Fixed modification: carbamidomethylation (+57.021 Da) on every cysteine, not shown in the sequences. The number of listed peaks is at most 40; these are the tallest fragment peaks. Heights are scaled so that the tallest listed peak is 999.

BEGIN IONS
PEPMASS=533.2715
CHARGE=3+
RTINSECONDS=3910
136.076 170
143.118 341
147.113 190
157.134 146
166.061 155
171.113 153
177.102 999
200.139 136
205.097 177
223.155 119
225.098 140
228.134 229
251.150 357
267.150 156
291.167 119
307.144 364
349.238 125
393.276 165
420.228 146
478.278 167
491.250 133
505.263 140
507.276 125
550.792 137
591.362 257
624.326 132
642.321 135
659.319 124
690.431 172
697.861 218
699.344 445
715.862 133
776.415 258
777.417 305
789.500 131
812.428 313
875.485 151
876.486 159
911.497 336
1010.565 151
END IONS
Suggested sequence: GFFFSHVGWLLCK
Assignment confidence: 99%
Lower-ranked matches: nothing close
Mods: only the fixed ones; Calculated monoisotopic mass: 1596.7911 Da; Precursor error: +1.0 ppm; Backbone bonds with an ion: 6 of 12; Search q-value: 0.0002; Order taken from the database: G1-F2, F3-H6, G8-L10
Fragment matches: 147.113: y1, 307.144: y2, 420.228: y3, 776.415: y6, 875.485: y7, 205.097: b2, 177.102: a2, 876.486: y7 M+1

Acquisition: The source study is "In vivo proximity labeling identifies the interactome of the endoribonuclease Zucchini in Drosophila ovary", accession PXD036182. The sample under study is from Drosophila melanogaster. The proteins had been digested by trypsin. Fragmentation by HCD; spectra measured on Orbitrap Eclipse.